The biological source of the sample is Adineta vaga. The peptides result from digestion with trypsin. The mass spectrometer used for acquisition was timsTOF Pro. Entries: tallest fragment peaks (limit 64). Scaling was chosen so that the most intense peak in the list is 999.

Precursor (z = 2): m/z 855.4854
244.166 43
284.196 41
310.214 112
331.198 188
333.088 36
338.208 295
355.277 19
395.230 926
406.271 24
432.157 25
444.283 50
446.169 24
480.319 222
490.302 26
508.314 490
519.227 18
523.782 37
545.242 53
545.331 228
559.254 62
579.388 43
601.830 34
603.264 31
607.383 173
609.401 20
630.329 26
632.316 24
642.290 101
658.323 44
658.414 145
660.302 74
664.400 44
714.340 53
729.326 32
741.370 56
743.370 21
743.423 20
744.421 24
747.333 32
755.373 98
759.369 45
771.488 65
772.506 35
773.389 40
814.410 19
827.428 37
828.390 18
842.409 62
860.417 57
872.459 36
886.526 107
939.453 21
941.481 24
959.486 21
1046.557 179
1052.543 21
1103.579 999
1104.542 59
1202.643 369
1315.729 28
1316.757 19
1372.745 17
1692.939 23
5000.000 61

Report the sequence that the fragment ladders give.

Given a precursor m/z of 855.4854 and a charge of 2+, the neutral mass equals 1708.956 Da.

Series: y; read from: C-terminus; start: water plus a proton (19.018):
y2 244.166: +225.148 = perhaps K + P (order unknown)
y3 331.198: +87.032 = S
y4 444.283: +113.085 = L/I
y5 545.331: +101.048 = T
y6 658.414: +113.083 = L/I
y8 886.526: +228.112 = perhaps D + L/I, or E + V, or M + P (order unknown)
y9 1046.557: +160.031 = C(+57.02)
y10 1103.579: +57.022 = G
y11 1202.643: +99.064 = V
y12 1315.729: +113.086 = L/I
y13 1372.745: +57.016 = G
From the final y ion to the whole peptide (MH+): 337.22 = unidentified residues

Starting from a proton (1.007), the b series reads from the N-terminus:
b ion 338.208: +337.201 = unidentified residues
b ion 395.230: +57.022 = G
b ion 508.314: +113.084 = L/I
b ion 607.383: +99.069 = V
b ion 664.400: +57.017 = G
b ion 939.453: +275.053 = perhaps C(+57.02) + D (order unknown)
b ion 1052.543: +113.090 = L/I

Joining the ladders at b 939.453 and y 886.526: 115.01 = D

Sequence with mass gaps: <337.201>GLVGC[+57.0215]DLLTLS<225.148>. L stands for leucine or isoleucine, which have the same mass.

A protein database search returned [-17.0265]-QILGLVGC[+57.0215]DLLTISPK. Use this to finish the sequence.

[-17.0265]-QIL accounts for the 337.201 gap (calc. 337.200).
PK accounts for the 225.148 gap (calc. 225.148).
The whole peptide comes to 1708.943 Da, against 1708.956 measured.

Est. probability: 0.99
Annotated peaks: 244.166 = y2, 284.196 = int ILG, 310.214 = a3, 331.198 = y3, 333.088 = int GC[+57.0215]D, 338.208 = b3, 395.230 = b4, 432.157 = int VGC[+57.0215]D, 444.283 = y4, 446.169 = int GC[+57.0215]DL, 480.319 = a5, 490.302 = b5-H2O, 508.314 = b5, 523.782 = y9^2, 545.331 = y5, 579.388 = a6, 601.830 = y11^2, 607.383 = b6, 658.414 = y6, 664.400 = b7, 743.423 = y14^2, 886.526 = y8, 939.453 = b9, 1046.557 = y9, 1052.543 = b10, 1103.579 = y10, 1202.643 = y11, 1315.729 = y12, 1372.745 = y13